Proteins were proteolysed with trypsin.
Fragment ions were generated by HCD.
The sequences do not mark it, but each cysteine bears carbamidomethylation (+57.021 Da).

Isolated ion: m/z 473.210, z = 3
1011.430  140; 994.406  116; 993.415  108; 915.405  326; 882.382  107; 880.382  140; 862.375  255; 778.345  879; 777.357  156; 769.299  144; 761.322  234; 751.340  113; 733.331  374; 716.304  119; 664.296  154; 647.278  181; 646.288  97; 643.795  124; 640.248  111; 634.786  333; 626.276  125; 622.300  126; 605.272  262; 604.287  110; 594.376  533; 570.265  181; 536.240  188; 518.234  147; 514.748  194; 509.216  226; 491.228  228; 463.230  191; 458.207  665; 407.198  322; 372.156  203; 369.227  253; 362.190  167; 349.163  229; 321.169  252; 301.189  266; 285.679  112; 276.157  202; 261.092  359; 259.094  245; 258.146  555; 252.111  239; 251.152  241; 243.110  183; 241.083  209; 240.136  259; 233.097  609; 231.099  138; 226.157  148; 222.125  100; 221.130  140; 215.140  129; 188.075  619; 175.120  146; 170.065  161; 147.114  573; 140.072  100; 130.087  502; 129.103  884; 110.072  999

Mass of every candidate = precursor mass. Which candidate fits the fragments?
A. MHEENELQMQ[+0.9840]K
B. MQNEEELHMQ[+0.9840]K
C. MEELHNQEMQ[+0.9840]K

Answer C: MEELHNQEMQ[+0.9840]K. b and y ions that find a matching peak: 5 for A, 6 for B and 13 for C.

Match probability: 0.99
Peak annotations:
m/z 147.114: y1
m/z 276.157: y2
m/z 407.198: y3
m/z 536.240: y4
m/z 664.296: y5
m/z 778.345: y6
m/z 915.405: y7
m/z 458.207: y7 2+
m/z 514.748: y8 2+
m/z 643.795: y10 2+
m/z 261.092: b2
m/z 882.382: b7
m/z 1011.430: b8
m/z 129.103: y1-H2O
m/z 130.087: y1-NH3
m/z 258.146: y2-H2O
m/z 518.234: y4-H2O
m/z 646.288: y5-H2O
m/z 647.278: y5-NH3
m/z 761.322: y6-NH3
m/z 570.265: y9-H2O 2+
m/z 634.786: y10-H2O 2+
m/z 993.415: b8-H2O
m/z 994.406: b8-NH3
m/z 233.097: a2
m/z 231.099: internal EE-CO
m/z 241.083: internal EE-H2O
m/z 243.110: internal NQ
m/z 251.152: internal LH
m/z 252.111: internal HN
m/z 259.094: internal EE
m/z 372.156: internal NQE
m/z 509.216: internal HNQE
m/z 110.072: imm. H